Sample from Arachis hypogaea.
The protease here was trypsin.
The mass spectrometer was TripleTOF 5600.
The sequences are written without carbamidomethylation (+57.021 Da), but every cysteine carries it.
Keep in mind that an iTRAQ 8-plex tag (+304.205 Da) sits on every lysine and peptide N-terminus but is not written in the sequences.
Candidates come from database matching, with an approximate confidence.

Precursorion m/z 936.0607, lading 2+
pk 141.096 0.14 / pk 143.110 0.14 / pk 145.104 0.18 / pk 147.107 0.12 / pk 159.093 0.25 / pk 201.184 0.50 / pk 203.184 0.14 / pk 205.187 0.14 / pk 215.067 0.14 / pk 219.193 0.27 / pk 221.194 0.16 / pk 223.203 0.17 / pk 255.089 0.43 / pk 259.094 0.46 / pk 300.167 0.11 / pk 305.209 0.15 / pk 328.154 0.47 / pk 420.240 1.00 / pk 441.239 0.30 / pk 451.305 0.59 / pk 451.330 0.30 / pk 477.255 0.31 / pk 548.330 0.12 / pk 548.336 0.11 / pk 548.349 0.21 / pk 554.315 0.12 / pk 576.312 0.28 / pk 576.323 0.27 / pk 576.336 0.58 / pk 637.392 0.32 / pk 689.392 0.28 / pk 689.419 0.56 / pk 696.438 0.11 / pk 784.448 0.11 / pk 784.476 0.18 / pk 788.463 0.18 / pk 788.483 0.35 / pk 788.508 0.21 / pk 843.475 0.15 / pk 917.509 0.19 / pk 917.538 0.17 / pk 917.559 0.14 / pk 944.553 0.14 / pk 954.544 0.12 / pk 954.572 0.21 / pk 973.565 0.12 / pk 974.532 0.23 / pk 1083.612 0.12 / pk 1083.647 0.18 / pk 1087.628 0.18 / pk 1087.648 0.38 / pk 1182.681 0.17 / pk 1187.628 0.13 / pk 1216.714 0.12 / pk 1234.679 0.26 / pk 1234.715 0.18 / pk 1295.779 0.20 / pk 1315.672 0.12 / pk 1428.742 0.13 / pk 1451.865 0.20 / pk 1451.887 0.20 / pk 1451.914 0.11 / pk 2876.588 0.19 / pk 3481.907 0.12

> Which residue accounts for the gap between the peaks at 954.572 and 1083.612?
The spacing of 129.040 matches glutamate (E), whose residue mass is 129.043.

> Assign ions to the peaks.
  637.392 y2 +WK
  784.476 y3 +F
  954.572 y5 +GL
  1083.612 y6 +E
  1182.681 y7 +V
  1295.779 y8 +L
  1451.865 y10 +GV
  420.240 b1 +D
  477.255 b2 +G
  576.323 b3 +V
  689.419 b4 +L
  788.483 b5 +V
  917.538 b6 +E
  974.532 b7 +G
  1087.628 b8 +L
  1234.715 b9 +F
  548.336 a3
  159.093 imm W

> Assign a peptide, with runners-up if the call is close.
#1 DGVLVEGLFWK	very high

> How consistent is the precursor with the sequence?
Compared with the calculated m/z (936.0480), the error amounts to +13.6 ppm.

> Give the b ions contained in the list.
b1, b2, b3, b4, b5, b6, b7, b8 and b9.

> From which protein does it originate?
Signal peptidase complex subunit 2 (Ahy_B07g087867, A0A444YD49), residues 154 to 164.

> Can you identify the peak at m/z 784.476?
m/z 784.476 corresponds to y3, i.e. the last 3 residues (FWK), charge 1+.